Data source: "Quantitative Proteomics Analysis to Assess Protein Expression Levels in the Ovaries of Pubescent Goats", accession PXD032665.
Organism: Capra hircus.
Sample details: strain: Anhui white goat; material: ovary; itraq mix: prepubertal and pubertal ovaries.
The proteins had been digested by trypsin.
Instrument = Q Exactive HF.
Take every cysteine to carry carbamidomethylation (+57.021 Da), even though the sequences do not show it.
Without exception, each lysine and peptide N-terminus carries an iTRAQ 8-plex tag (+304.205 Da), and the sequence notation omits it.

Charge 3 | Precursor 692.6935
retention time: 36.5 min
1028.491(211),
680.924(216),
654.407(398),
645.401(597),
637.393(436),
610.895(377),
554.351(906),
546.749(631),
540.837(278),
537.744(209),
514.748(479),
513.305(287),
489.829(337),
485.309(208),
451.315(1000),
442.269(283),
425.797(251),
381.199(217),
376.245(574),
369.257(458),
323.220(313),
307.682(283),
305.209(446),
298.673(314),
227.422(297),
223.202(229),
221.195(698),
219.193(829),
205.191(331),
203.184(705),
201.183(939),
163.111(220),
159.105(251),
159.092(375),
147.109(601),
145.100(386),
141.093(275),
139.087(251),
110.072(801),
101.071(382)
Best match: AHTM(ox)TDDVTFWK
Probability correct: 0.99
Not ruled out: none close
Theoretical neutral mass: 2075.0607 Da
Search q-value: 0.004
Observed mass: 2075.059 Da
Stretches of unproven order: T5-D7, V8-F10
Fragment ions: 110.072: imm(H), 159.092: imm(W), 298.673: b3-H2O^2, 305.209: tag ion, 307.682: b3^2, 376.245: b1, 381.199: b4^2, 451.315: y1, 485.309: a2, 513.305: b2, 537.744: b7-H2O^2, 546.749: b7^2, 637.393: y2, 1028.491: b7-CH4SO